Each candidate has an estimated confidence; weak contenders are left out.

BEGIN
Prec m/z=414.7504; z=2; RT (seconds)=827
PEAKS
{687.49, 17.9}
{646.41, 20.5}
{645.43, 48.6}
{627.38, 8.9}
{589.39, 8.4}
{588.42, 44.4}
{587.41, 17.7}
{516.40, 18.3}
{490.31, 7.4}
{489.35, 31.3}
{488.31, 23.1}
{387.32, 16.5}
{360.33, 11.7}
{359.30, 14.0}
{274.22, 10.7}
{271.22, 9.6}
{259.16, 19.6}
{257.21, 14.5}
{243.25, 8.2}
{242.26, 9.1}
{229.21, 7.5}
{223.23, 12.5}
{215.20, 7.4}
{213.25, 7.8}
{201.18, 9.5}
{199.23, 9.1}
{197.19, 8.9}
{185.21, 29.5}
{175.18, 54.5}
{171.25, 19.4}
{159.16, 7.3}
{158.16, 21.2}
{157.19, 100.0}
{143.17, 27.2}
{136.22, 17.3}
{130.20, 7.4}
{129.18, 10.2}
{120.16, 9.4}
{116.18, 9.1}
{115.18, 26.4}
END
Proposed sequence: AAVVEALR (50%) / QIVEIAR (45%)
More than one sequence is compatible with the scan.
Measured neutral mass: 827.486 Da
Fragment matches, assuming the first:
m/z 115.18: a(2)
m/z 143.17: b(2)
m/z 157.19: y(1)-H2O
m/z 175.18: y(1)
m/z 242.26: b(3)
m/z 271.22: y(2)-NH3
m/z 359.30: y(3)
m/z 488.31: y(4)
m/z 587.41: y(5)

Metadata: The material is from Apis mellifera. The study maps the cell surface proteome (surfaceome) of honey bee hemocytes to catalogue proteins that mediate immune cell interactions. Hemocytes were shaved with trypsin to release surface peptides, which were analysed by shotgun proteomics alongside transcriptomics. Sample details: material: hemocytes; extract: cell-surface tryptic shaving peptides. Digestion was done with trypsin. Acquired on Orbitrap Exploris 240 with HCD. Fragments were measured at unit resolution, so match them within 0.5 m/z.